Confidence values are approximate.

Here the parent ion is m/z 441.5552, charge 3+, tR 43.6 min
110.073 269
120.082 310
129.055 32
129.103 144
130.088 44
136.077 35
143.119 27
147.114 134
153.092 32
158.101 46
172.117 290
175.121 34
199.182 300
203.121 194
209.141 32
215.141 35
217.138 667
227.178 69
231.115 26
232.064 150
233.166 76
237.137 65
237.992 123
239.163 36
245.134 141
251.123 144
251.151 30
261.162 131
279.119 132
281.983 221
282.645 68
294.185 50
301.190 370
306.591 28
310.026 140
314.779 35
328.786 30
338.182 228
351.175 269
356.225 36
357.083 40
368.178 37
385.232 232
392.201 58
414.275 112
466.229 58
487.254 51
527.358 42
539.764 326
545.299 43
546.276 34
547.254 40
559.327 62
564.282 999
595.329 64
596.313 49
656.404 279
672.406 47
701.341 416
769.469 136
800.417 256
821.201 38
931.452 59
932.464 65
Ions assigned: immonium H (110.073); immonium F (120.082); immonium Y (136.077); y1 (175.121); int. VH-CO (209.141); a2 (217.138); int. LF-CO (233.166); int. VH (237.137); b2 (245.134); int. FM-CO (251.123); int. LF (261.162); int. FM (279.119); y4 2+ (282.645); y2 (338.182); y5 2+ (351.175); int. MVH (368.178); b3 (392.201); y7 2+ (466.229); y8 2+ (539.764); y4-H2O (546.276); y4-NH3 (547.254); y4 (564.282); y9 2+ (596.313); y5 (701.341); y6 (800.417); y7 (931.452); y7 iso1 (932.464)
Peptide: MLFMVHPEYR [99%]
Modifications: none
Molecular formula: C61H91N15O14S2
Calculated mass: 1321.6311 Da
Matched intensity: 57%
Backbone bonds with an ion: 8 of 9

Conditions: The sample was taken from Homo sapiens. The experiment used HCD for fragmentation.